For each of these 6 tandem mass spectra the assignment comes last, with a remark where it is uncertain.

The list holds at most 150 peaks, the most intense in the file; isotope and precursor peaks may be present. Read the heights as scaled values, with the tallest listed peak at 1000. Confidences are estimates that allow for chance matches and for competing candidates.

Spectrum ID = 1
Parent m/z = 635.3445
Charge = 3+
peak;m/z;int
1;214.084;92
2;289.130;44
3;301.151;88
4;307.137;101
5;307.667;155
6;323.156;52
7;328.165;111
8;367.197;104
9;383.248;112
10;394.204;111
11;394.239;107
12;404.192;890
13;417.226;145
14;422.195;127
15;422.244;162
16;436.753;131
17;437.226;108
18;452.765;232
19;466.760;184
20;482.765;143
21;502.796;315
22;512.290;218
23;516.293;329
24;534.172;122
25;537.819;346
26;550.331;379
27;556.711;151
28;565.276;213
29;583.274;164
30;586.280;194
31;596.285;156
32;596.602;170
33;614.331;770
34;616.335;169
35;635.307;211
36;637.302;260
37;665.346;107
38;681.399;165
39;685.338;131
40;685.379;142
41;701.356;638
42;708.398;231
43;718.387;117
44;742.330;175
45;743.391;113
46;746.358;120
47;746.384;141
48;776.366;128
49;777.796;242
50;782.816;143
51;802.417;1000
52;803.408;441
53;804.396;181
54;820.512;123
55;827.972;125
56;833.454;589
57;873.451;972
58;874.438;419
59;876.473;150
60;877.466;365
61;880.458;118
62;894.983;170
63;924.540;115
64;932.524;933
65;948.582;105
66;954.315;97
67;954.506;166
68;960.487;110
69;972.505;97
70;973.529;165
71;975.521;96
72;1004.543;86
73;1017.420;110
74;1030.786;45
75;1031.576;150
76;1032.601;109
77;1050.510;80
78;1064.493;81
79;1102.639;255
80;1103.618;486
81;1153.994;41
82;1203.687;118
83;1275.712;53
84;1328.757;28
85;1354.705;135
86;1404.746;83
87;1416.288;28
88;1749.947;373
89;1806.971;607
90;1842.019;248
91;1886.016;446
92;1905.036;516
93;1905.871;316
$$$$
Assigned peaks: 307.137 = y2 +C[Carbamidomethyl]K | 404.192 = y3 +P | 614.331 = y5 +PL | 307.667 = y5^2 | 701.356 = y6 +S | 802.417 = y7 +T | 873.451 = y8 +A | 437.226 = y8^2 | 972.505 = y9 +V | 1354.705 = y13 | 1749.947 = y17 | 1806.971 = y18 +G | 422.244 = b5 | 550.331 = b6 +K | 833.454 = b9 +PGE | 417.226 = b9^2 | 932.524 = b10 +V | 466.760 = b10^2 | 1031.576 = b11 +V | 516.293 = b11^2 | 1102.639 = b12 +A | 1203.687 = b13 +T | 289.130 = y2-H2O | 954.506 = y9-H2O | 894.983 = y18-H2O^2 | 685.379 = b15-H2O^2
Proposed peptide: PGPGIKPGEVVATSPLPC[Carbamidomethyl]K
ID confidence: 0.99
Matched intensity: 46%; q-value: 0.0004; Taxon: Mus musculus

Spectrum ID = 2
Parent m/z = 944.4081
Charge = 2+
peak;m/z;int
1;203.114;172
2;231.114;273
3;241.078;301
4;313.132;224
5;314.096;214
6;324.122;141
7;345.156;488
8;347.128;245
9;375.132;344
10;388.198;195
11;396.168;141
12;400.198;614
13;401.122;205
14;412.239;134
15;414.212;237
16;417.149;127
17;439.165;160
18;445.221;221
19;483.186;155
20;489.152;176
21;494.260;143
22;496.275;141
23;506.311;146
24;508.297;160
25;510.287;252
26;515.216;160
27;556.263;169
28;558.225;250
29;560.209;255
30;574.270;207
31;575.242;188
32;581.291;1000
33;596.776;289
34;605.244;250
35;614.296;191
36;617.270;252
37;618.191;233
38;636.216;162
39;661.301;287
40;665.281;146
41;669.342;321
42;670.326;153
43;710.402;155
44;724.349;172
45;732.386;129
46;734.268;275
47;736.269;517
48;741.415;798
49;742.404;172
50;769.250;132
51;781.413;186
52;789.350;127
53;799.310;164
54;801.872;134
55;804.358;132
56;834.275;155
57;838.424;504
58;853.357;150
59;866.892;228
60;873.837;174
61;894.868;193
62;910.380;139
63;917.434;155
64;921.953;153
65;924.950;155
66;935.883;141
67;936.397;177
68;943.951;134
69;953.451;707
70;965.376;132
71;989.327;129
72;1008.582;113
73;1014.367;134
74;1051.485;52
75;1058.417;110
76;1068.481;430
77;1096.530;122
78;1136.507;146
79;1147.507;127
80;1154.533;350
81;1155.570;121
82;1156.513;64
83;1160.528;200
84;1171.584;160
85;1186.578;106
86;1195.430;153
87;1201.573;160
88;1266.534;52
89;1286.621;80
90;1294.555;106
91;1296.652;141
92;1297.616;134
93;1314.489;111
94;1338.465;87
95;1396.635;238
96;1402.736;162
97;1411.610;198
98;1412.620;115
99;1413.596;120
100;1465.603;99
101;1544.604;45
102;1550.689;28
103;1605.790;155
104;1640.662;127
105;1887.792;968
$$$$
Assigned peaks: 494.260 = y4 | 581.291 = y5 +S | 781.413 = y7 +SL | 838.424 = y8 +G | 953.451 = y9 +N[Deamidated] | 1154.533 = y11 +SN | 894.868 = y16^2 | 231.114 = b2 +VM | 345.156 = b3 +N | 605.244 = b5 +ME | 734.268 = b6 +E | 1465.603 = b14 | 1136.507 = y11-H2O | 1266.534 = y12-NH3 | 1640.662 = y15-NH3 | 935.883 = p-NH3^2 | 1887.792 = p | 375.132 = internal-NME
Proposed peptide: VMNMEESNN[Deamidated]GSLSAEFK
ID confidence: 0.98
Matched intensity: 28%; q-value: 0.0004; Taxon: Mus musculus

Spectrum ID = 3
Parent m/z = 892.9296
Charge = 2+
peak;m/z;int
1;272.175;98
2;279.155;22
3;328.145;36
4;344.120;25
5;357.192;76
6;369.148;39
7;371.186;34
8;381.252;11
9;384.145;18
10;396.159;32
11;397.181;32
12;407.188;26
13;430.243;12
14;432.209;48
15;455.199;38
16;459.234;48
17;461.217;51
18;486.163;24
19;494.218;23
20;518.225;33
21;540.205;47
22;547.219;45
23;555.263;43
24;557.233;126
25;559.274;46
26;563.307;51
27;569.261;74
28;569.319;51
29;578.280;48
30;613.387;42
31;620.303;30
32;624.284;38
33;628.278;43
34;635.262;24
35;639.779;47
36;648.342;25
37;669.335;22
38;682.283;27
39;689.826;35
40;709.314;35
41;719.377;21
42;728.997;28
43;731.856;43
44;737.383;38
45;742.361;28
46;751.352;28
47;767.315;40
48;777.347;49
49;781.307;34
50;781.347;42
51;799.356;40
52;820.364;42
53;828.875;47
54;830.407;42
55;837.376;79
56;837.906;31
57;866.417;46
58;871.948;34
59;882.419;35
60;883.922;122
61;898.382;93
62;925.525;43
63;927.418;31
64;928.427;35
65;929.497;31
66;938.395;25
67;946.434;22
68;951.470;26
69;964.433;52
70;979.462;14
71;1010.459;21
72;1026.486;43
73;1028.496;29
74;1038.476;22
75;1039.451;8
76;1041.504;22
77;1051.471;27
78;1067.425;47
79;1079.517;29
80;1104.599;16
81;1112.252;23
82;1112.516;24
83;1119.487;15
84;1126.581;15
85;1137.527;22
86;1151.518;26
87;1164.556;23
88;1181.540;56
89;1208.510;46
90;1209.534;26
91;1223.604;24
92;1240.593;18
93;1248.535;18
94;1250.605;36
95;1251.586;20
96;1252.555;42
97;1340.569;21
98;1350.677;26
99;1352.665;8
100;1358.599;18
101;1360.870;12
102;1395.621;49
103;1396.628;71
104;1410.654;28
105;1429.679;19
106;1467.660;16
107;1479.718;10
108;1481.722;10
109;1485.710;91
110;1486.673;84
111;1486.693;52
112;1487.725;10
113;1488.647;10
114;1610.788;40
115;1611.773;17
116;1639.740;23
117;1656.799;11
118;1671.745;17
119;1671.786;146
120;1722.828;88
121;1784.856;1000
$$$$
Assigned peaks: 407.188 = y3 +EMK | 648.342 = y5 +IQ | 799.356 = y6 +E[Cation:Na] | 927.418 = y7 +Q | 1026.486 = y8 +V | 1240.593 = y10 +DV | 1485.710 = y13 +GTS | 1671.786 = y14 +W | 357.192 = b3 +LWG | 1137.527 = b10 | 1250.605 = b11 +I | 518.225 = y4-NH3 | 781.347 = y6-H2O | 1410.654 = y12-H2O | 1467.660 = y13-H2O | 1119.487 = b10-H2O | 272.175 = a2 | 883.922 = p-H2O^2 | 1784.856 = p | 928.427 = y7 iso1
Proposed peptide: LWGTSDVVQEIQEMK with a sodium ion in place of a proton (+21.982 Da); the site is not settled
ID confidence: 0.90
Taxon: Mus musculus

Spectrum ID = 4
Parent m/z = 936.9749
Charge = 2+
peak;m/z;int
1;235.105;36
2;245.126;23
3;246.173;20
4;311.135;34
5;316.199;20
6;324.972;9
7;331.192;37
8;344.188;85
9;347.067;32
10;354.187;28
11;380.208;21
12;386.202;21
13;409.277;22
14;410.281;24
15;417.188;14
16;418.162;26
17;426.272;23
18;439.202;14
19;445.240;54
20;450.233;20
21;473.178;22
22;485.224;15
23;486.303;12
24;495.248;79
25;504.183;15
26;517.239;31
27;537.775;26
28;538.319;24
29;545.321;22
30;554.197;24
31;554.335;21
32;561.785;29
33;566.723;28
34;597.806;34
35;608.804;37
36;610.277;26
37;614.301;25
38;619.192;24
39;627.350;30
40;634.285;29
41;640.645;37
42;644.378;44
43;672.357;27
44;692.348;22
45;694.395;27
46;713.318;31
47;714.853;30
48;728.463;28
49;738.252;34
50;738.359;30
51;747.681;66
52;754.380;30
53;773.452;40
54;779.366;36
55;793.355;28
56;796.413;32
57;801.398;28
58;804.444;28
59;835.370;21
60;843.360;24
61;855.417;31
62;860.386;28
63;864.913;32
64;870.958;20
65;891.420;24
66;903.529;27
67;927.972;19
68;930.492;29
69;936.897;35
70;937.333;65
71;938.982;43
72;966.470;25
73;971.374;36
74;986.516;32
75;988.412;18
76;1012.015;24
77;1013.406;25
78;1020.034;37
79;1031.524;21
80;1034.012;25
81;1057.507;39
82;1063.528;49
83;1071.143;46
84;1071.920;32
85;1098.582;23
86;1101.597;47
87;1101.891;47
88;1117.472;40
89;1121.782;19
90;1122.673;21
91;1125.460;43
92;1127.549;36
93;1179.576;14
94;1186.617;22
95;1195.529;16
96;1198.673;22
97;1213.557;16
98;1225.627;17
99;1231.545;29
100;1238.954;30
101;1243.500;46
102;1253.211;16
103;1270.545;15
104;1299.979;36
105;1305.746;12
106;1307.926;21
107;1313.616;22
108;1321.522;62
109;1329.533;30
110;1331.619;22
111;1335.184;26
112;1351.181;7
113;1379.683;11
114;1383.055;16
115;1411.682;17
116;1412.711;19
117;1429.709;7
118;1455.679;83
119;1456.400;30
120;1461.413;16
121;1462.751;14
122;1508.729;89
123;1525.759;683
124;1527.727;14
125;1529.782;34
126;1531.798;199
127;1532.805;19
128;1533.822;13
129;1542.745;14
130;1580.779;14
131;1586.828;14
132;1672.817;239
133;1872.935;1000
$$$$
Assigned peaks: none made
Proposed peptide: unidentified

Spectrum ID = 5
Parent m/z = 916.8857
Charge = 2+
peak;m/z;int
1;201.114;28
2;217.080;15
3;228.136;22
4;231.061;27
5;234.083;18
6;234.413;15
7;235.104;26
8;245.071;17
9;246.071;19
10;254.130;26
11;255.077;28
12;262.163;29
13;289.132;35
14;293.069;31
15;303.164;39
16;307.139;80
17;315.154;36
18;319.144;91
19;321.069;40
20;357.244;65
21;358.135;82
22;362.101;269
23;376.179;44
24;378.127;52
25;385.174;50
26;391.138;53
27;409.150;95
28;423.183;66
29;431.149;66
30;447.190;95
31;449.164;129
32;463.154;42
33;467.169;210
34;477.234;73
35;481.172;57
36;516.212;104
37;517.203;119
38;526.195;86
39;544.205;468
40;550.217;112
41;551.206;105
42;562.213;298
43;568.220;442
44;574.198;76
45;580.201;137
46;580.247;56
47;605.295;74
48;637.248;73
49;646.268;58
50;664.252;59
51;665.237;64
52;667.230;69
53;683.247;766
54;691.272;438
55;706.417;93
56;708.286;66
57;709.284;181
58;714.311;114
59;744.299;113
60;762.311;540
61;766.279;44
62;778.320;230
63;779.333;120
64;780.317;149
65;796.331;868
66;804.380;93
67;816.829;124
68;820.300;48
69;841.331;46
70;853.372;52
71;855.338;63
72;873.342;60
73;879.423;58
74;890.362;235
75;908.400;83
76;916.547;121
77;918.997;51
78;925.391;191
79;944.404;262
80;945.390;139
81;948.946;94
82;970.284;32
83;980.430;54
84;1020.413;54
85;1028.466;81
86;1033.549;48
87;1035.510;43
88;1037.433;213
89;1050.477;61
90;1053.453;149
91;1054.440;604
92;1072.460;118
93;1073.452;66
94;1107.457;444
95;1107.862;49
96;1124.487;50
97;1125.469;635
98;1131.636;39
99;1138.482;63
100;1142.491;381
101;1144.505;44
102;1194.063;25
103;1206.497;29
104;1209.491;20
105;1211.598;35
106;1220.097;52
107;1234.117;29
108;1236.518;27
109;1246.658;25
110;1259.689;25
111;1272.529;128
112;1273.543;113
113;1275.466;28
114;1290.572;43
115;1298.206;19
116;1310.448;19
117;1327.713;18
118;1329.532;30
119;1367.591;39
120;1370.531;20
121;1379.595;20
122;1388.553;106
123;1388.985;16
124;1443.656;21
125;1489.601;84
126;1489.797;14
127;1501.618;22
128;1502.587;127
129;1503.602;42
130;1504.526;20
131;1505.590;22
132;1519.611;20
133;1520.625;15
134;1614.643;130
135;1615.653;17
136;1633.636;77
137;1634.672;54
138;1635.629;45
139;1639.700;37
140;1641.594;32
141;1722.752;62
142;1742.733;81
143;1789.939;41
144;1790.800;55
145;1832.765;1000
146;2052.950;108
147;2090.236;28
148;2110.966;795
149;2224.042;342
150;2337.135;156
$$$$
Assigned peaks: none made
Proposed peptide: no reliable match

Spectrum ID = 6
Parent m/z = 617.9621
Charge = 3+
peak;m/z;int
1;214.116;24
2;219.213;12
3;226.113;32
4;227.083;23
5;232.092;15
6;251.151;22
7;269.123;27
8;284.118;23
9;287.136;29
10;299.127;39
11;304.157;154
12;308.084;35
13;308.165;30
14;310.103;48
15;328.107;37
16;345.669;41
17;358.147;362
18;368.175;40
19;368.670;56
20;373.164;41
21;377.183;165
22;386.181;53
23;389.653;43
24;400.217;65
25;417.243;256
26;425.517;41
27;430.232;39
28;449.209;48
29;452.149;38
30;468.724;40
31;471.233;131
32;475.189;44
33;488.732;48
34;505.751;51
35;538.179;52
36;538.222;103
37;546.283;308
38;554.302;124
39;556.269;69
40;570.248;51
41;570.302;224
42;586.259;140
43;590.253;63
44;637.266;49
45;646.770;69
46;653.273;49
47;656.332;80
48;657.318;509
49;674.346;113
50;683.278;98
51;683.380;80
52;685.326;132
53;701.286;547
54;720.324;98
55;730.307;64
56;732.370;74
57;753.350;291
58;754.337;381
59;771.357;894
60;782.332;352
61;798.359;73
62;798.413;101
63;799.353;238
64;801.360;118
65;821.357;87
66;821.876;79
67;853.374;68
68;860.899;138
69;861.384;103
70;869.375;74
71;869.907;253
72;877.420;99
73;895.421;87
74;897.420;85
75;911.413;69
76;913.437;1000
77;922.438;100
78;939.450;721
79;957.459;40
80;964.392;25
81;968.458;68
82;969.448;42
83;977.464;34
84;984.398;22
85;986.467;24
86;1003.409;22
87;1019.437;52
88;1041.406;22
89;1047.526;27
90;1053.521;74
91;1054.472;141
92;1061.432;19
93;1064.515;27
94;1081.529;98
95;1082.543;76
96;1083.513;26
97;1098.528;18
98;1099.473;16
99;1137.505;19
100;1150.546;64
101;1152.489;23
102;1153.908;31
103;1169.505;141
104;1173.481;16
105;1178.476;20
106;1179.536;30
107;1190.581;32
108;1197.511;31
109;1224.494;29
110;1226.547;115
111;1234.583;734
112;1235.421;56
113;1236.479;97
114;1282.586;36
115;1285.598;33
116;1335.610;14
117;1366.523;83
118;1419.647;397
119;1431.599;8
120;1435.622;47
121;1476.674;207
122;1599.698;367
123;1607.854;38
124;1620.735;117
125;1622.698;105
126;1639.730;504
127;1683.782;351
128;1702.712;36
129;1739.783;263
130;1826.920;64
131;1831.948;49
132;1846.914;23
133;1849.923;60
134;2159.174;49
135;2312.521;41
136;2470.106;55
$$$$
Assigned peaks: 304.157 = y2 +ER | 417.243 = y3 +I | 546.283 = y4 +E | 674.346 = y5 +Q | 771.357 = y6 +N[Ammonia-loss] | 386.181 = y6^2 | 939.450 = y8 +PA | 1054.472 = y9 +D | 1169.505 = y10 +D | 1282.586 = y11 +L | 1419.647 = y12 +H | 1476.674 = y13 +G | 1639.730 = y14 +Y | 869.907 = y15^2 +V | 570.302 = b5 | 683.380 = b6 +L | 798.413 = b7 +D | 913.437 = b8 +D | 505.751 = b9^2 +P | 1081.529 = b10 +A | 1435.622 = b13 +N[Ammonia-loss]QE | 287.136 = y2-NH3 | 400.217 = y3-NH3 | 656.332 = y5-H2O | 657.318 = y5-NH3 | 753.350 = y6-H2O | 754.337 = y6-NH3 | 377.183 = y6-H2O^2 | 922.438 = y8-NH3 | 1152.489 = y10-NH3 | 1622.698 = y14-NH3 | 860.899 = y15-H2O^2 | 861.384 = y15-NH3^2 | 895.421 = b8-H2O | 251.151 = internal-HL | 471.233 = internal-YGHL
Proposed peptide: IVYGHLDDPAN[Ammonia-loss]QEIER
ID confidence: 0.75

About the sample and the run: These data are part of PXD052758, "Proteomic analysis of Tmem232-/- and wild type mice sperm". The specimen is from Mus musculus. The sample was digested using trypsin. Source instrument: timsTOF Pro. Where isotope peaks gave a fragment's charge, it was converted to its singly charged m/z.